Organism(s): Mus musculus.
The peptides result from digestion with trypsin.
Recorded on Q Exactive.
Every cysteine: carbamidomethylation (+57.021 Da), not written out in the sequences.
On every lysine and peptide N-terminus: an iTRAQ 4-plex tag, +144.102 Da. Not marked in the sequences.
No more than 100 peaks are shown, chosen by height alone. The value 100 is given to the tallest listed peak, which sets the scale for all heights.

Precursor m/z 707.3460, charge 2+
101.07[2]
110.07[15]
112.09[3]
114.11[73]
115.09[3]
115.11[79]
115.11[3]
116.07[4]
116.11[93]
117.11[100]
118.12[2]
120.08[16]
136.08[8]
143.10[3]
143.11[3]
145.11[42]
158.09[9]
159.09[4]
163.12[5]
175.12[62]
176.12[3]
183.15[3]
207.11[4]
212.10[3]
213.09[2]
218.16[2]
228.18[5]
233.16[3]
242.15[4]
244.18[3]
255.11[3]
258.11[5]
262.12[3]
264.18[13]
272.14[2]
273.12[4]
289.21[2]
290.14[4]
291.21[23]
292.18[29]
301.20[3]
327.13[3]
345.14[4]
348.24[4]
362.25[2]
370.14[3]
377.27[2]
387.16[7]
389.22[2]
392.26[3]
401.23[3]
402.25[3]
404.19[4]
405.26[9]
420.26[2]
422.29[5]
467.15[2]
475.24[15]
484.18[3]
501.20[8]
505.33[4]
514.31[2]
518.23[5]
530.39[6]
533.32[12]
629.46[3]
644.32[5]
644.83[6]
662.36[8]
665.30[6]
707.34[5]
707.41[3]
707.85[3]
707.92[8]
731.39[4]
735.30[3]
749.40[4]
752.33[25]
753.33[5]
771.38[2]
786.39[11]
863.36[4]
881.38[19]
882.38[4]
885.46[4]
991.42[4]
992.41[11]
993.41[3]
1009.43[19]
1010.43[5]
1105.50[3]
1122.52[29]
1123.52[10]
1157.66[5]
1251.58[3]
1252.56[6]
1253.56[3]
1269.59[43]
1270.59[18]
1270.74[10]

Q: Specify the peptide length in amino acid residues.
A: A total of 10 residues.

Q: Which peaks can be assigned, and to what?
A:
y1 175.12
y2 290.14
y3 404.19
y4 518.23
y5 665.30
y6 752.33
y7 881.38
y8 1009.43
y9 1122.52
b1 292.18
b2 405.26
b3 533.32
b4 662.36
b5 749.40
y1-NH3 158.09
y2-H2O 272.14
y2-NH3 273.12
y3-NH3 387.16
y4-NH3 501.20
y6-NH3 735.30
y7-H2O 863.36
y8-H2O 991.42
y8-NH3 992.41
y9-NH3 1105.50
b5-H2O 731.39
a1 264.18
a2 377.27
a3 505.33
int LQ 242.15
int QE 258.11
int FN 262.12
int QES-H2O 327.13
int QES 345.14
immonium Q 101.07
immonium R-NH3 112.09
immonium F 120.08
cleaved tag 145.11
tag reporter 114.11
tag reporter 115.11
tag reporter 115.11
tag reporter 116.11
tag reporter 117.11
tag reporter 13C 118.12
y1 13C 176.12
y6 13C 753.33
y7 13C 882.38
y8-NH3 13C 993.41
y8 13C 1010.43
y9 13C 1123.52

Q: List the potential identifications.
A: FLQESFNNDR
Reliability: 0.99
Alternatives: none

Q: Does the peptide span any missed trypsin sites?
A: No missed sites.